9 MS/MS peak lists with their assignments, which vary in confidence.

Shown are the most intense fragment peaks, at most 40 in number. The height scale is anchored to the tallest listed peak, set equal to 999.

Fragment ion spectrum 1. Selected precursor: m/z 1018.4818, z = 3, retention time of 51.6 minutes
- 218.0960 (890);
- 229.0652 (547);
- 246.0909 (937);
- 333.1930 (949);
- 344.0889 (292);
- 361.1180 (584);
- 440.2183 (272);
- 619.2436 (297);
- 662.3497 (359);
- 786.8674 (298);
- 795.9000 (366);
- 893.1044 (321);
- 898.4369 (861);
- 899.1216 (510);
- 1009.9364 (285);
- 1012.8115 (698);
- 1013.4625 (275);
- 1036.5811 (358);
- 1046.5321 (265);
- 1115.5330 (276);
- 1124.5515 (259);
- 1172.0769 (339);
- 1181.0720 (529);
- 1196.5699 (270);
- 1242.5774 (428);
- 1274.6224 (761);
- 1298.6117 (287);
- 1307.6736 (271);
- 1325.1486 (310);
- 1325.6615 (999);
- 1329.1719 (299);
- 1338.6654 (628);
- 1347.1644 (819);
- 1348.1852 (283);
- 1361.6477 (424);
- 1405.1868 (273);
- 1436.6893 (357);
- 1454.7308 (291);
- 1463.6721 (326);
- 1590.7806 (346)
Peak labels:
218.0960,a2
229.0652,b2-NH3
246.0909,b2
333.1930,y2
344.0889,b3-NH3
361.1180,b3
662.3497,y5
795.9000,y13^2
1012.8115,precursor-NH3^3
1036.5811,y8
1307.6736,y11-H2O
1325.6615,y11
1338.6654,y23-NH3^2
1347.1644,y23^2
1436.6893,y12-NH3
1463.6721,b13
1590.7806,y13
Sequence: NMDPLNDNIATLLHQSSDKFVSELWK, carrying a calcium ion in place of two protons (+37.947 Da) at an undetermined site
How sure: 40%

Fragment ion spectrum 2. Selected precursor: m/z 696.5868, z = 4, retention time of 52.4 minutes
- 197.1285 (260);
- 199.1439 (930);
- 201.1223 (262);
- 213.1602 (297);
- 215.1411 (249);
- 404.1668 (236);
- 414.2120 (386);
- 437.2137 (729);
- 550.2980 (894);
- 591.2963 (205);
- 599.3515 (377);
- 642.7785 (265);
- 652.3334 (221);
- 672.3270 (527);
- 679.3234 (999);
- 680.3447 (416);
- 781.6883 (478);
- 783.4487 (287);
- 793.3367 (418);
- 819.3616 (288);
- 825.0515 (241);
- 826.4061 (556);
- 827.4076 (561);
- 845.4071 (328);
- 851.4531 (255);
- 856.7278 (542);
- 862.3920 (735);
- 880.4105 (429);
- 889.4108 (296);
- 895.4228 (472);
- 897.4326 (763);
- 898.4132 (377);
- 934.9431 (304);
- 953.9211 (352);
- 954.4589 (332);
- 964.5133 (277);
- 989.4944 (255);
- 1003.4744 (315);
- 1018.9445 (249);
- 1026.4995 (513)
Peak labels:
199.1439,b2
213.1602,int. VI
437.2137,y3
550.2980,y4
781.6883,y18^3
826.4061,y6
827.4076,y6 isotope
862.3920,y20^3
880.4105,y7-NH3
895.4228,y21^3
897.4326,y7
934.9431,b15-H2O^2
1026.4995,y8
Sequence: VVIEFNKDQLEEFKEAFELFDR plus a calcium ion in place of two protons (+37.947 Da), site not determined
How sure: 40%

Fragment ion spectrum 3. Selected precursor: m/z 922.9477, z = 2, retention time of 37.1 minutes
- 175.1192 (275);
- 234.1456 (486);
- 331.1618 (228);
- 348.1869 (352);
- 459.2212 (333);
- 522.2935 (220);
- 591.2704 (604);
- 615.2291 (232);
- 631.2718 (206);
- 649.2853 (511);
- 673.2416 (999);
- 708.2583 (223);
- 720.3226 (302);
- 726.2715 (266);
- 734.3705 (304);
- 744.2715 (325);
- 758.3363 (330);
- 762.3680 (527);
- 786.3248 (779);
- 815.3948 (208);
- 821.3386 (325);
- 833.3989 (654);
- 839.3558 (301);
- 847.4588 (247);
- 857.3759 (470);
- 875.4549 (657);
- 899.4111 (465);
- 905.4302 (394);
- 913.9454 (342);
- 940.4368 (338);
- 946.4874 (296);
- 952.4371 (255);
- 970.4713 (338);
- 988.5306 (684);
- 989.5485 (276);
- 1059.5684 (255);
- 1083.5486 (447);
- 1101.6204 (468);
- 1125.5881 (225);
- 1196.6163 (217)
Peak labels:
234.1456,y2
331.1618,y3-NH3
348.1869,y3
459.2212,y4-NH3
591.2704,y5
673.2416,b5
720.3226,y6
758.3363,a6
786.3248,b6
815.3948,y7-H2O
833.3989,y7
899.4111,b7
913.9454,precursor-H2O^2
946.4874,y8
1059.5684,y9
1125.5881,b9
Sequence: KFEEDLLLLEDQNSK plus an aluminium ion in place of three protons (+23.958 Da), site not determined
How sure: 90%

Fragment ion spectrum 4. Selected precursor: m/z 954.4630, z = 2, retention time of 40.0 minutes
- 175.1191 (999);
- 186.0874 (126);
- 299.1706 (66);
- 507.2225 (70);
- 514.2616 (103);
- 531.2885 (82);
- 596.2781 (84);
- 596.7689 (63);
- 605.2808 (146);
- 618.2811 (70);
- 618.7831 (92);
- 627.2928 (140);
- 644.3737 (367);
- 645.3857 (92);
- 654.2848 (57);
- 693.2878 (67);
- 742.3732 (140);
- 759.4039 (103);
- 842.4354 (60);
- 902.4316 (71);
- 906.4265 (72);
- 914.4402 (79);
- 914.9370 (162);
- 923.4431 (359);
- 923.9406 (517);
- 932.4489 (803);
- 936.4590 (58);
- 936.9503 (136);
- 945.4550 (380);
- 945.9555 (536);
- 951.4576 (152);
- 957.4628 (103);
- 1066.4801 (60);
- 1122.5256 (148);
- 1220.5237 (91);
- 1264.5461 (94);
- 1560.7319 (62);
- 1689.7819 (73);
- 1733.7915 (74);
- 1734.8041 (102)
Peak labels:
175.1191,y1
186.0874,b2
299.1706,b3
514.2616,y4-NH3
531.2885,y4
644.3737,y5
693.2878,b6
742.3732,y6-NH3
759.4039,y6
842.4354,y7-H2O
945.4550,precursor-H2O^2
945.9555,precursor-NH3^2
957.4628,y8-NH3
1264.5461,b11
1733.7915,b15
1734.8041,b15 isotope
Sequence: ANLQIDQINTDLNLER with a calcium ion in place of two protons (+37.947 Da); the site is not settled
How sure: 40%

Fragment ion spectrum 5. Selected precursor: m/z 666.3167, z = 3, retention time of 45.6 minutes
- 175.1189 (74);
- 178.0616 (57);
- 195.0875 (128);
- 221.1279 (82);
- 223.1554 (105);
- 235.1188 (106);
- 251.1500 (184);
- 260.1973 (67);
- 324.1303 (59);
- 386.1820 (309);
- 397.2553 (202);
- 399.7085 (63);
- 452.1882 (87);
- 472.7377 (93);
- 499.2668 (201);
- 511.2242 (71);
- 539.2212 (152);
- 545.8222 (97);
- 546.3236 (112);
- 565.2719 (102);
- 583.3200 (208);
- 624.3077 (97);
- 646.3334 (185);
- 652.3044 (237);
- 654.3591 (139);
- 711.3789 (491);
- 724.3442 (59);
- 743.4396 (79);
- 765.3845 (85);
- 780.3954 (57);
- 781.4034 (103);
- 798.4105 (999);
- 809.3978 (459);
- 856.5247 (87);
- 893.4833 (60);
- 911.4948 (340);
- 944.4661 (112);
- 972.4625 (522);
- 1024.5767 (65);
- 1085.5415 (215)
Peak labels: none
Sequence: no peptide assigned

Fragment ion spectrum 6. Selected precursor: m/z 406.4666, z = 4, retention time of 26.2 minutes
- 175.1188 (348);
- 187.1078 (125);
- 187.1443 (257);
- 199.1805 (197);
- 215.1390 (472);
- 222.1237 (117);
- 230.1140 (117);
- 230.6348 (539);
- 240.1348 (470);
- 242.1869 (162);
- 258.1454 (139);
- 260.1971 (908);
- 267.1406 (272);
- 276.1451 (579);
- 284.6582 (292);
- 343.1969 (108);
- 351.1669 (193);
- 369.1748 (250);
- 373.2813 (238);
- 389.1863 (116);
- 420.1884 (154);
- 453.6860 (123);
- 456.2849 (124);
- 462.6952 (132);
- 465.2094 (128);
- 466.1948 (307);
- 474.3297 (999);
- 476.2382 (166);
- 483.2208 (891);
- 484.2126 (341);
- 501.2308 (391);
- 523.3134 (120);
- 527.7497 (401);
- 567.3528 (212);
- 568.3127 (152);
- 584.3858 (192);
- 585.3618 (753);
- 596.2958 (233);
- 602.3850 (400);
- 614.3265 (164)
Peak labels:
175.1188,y1
222.1237,y3-NH3^2
230.6348,y3^2
242.1869,b2
456.2849,b4
462.6952,y7-NH3^2
527.7497,y8^2
Sequence: LKDVLLQVDDERR with an aluminium ion in place of three protons (+23.958 Da) (unlocalised)
How sure: 40%

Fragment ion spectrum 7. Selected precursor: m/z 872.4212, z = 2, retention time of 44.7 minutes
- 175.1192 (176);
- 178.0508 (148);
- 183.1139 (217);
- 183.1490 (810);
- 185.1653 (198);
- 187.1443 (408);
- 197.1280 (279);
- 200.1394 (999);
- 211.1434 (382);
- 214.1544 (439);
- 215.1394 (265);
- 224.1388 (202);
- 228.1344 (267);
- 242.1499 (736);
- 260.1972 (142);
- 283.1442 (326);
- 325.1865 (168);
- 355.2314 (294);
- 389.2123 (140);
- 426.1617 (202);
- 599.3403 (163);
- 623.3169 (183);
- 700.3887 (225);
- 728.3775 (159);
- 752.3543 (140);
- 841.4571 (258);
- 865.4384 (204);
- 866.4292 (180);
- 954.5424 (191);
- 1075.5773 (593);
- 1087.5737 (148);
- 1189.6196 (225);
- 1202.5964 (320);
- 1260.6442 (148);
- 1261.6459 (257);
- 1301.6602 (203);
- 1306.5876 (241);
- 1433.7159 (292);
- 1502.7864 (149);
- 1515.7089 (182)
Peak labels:
175.1192,y1
283.1442,a2
728.3775,y5
841.4571,y6
954.5424,y7
1301.6602,y10-H2O
1433.7159,y12
Sequence: FYGGDSYIILYNYR
How sure: 85%
Modifications: none

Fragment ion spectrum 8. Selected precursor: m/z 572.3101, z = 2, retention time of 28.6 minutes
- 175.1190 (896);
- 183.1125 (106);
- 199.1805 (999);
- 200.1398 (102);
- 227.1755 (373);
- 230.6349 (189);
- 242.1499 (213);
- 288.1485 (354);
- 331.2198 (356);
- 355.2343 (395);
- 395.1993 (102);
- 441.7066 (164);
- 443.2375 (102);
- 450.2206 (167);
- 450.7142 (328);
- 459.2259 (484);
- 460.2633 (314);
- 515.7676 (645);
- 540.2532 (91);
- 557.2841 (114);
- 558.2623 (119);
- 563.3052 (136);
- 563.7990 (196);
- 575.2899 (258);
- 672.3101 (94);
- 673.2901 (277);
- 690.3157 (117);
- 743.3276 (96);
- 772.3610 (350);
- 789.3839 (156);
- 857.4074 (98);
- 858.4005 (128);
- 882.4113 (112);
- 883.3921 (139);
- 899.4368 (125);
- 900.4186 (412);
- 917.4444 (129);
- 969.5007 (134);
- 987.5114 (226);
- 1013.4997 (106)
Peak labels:
175.1190,y1
199.1805,a2
227.1755,b2
242.1499,int. LQ
288.1485,y4^2
331.2198,y2
355.2343,b3
395.1993,y6^2
443.2375,y3-NH3
450.2206,y7-H2O^2
450.7142,y7-NH3^2
459.2259,y7^2
460.2633,y3
515.7676,y8^2
557.2841,y4-H2O
558.2623,y4-NH3
563.3052,precursor-H2O^2
563.7990,precursor-NH3^2
575.2899,y4
672.3101,y5-H2O
673.2901,y5-NH3
690.3157,y5
772.3610,y6-NH3
789.3839,y6
899.4368,y7-H2O
900.4186,y7-NH3
917.4444,y7
969.5007,b8
1013.4997,y8-NH3
Sequence: LLQVDDERR
How sure: 99%
Modifications: none

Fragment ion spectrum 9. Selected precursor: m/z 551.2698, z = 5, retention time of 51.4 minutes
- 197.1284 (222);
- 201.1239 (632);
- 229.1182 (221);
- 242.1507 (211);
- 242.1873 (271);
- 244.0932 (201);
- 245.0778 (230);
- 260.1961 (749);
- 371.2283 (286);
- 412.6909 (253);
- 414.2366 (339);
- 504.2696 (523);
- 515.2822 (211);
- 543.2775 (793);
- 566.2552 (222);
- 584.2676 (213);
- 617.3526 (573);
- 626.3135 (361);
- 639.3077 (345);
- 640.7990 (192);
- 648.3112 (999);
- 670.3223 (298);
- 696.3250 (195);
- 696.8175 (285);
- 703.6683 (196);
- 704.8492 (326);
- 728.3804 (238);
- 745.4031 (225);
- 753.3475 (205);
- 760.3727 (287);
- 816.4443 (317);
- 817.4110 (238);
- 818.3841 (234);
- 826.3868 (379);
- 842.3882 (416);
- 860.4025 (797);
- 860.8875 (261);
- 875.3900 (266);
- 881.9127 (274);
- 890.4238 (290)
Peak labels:
201.1239,int. LD-CO
229.1182,int. LD
242.1507,int. LQ
242.1873,b2
244.0932,int. QD
245.0778,int. DE
260.1961,y2
371.2283,y3-H2O
414.2366,b4
504.2696,y4
515.2822,a5
543.2775,b5
617.3526,y5
626.3135,b6-H2O
639.3077,y11-H2O^2
648.3112,y11^2
704.8492,y12^2
728.3804,y6-NH3
745.4031,y6
760.3727,y13-NH3^2
816.4443,y7
826.3868,y14^2
842.3882,b8-H2O
860.4025,b8
881.9127,y15-NH3^2
890.4238,y15^2
Sequence: KLDGETTDLQDQIAELQAQIDELK with a calcium ion in place of two protons (+37.947 Da); the site is not settled
How sure: 90%

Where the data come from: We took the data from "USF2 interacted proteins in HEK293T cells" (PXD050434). The sample material stems from Homo sapiens. USF2 was identified as a repressor of lysosomal genes, and this study seeks its co-repressor complex. GFP-tagged USF2 was overexpressed in HEK293T cells and pulled down with GFP-Trap beads, and the co-purified proteins were identified by LC-MS/MS. Recorded for this sample: strain: HEK293T; material: cells; genotype: overexpression of GFP-USF2; treatment: GFP-Trap pull-down (bait GFP-USF2); extract: GFP-Trap eluate. Enzymatic digestion was performed using trypsin. MS2 spectra: HCD, acquired on Orbitrap Exploris 240.